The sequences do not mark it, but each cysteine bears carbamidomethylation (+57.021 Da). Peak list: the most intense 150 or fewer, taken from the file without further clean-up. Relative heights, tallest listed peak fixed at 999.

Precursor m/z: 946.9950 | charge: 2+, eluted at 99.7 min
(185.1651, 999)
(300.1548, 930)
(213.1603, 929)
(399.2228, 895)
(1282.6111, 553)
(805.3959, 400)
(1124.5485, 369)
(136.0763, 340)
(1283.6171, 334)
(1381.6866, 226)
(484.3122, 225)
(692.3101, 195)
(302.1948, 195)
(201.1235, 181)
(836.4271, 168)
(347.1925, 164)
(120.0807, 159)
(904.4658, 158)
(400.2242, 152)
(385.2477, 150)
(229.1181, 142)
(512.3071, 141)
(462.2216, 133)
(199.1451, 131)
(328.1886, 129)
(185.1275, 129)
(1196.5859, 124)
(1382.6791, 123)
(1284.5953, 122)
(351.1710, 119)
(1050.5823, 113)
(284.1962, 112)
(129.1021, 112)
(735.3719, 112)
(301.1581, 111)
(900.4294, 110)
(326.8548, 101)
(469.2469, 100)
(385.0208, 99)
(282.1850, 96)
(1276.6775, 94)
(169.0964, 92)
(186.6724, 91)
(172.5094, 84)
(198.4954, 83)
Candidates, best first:
1) VLADIVSAGYVLTEDAEK: 0.99
Mods: none | Chemical formula: C84H137N19O30 | Backbone bonds with an ion: 11 of 17 | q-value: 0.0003 | Observed mass: 1891.975 Da | Order taken from the database: V1-L2, S7-A8, G9-Y10, T13-E14, A16-K18
Ions assigned:
y1-H2O	129.1021
Y immonium	136.0763
int. LA	185.1275
a2	185.1651
int. DI-CO	201.1235
b2	213.1603
int. DI	229.1181
b3	284.1962
int. LAD	300.1548
int. LAD M+1	301.1581
int. DIV	328.1886
y3	347.1925
b4	399.2228
b4 M+1	400.2242
y4	462.2216
a5	484.3122
b5	512.3071
y6	692.3101
y7	805.3959
y8	904.4658
y10	1124.5485
y12	1282.6111
y12 M+1	1283.6171
y13	1381.6866
y13 M+1	1382.6791

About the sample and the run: Biological source: Phaeodactylum tricornutum. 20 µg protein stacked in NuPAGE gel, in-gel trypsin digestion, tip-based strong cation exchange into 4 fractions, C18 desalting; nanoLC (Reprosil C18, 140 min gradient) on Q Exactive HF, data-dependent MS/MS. Sample conditions: strain: Pt1 CCMP2561; material: cells; time: 7 days. The proteins had been digested by trypsin. Data were collected with HCD fragmentation on Q Exactive HF.